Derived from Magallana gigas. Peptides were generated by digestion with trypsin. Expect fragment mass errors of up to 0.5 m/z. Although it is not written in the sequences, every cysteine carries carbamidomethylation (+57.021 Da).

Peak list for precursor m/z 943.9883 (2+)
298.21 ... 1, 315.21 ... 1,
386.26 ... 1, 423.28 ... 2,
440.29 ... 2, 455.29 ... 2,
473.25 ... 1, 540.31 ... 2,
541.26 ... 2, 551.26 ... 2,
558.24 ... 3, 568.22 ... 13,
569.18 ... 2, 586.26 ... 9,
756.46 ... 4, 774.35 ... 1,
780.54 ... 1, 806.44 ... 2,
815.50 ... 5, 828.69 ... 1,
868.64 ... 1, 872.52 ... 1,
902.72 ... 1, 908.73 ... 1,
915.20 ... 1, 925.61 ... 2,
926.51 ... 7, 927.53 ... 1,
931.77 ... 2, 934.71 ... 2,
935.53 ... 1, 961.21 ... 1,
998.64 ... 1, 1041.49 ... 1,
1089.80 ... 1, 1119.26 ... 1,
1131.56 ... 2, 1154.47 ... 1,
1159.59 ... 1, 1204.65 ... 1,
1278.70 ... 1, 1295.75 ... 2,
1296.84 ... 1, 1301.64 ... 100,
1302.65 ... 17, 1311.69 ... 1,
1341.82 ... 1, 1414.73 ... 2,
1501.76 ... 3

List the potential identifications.
AWQSLPDYGISYFIVK
Est. probability: 99%

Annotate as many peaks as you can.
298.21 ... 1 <?>, 315.21 ... 1 <?>,
386.26 ... 1 <?>, 423.28 ... 2 <?>,
440.29 ... 2 <?>, 455.29 ... 2 <?>,
473.25 ... 1 <?>, 540.31 ... 2 <?>,
541.26 ... 2 <?>, 551.26 ... 2 <?>,
558.24 ... 3 <a5>, 568.22 ... 13 <b5-H2O>,
569.18 ... 2 <?>, 586.26 ... 9 <b5>,
756.46 ... 4 <y6>, 774.35 ... 1 <?>,
780.54 ... 1 <?>, 806.44 ... 2 <y14-H2O 2+>,
815.50 ... 5 <y14 2+>, 828.69 ... 1 <?>,
868.64 ... 1 <?>, 872.52 ... 1 <?>,
902.72 ... 1 <?>, 908.73 ... 1 <?>,
915.20 ... 1 <?>, 925.61 ... 2 <?>,
926.51 ... 7 <y8>, 927.53 ... 1 <y8 isotope>,
931.77 ... 2 <?>, 934.71 ... 2 <?>,
935.53 ... 1 <?>, 961.21 ... 1 <?>,
998.64 ... 1 <?>, 1041.49 ... 1 <?>,
1089.80 ... 1 <?>, 1119.26 ... 1 <?>,
1131.56 ... 2 <b10>, 1154.47 ... 1 <?>,
1159.59 ... 1 <?>, 1204.65 ... 1 <?>,
1278.70 ... 1 <?>, 1295.75 ... 2 <?>,
1296.84 ... 1 <?>, 1301.64 ... 100 <y11>,
1302.65 ... 17 <y11 isotope>, 1311.69 ... 1 <?>,
1341.82 ... 1 <?>, 1414.73 ... 2 <y12>,
1501.76 ... 3 <y13>

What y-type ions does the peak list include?
y6, y8, y11, y12, y13 and y14.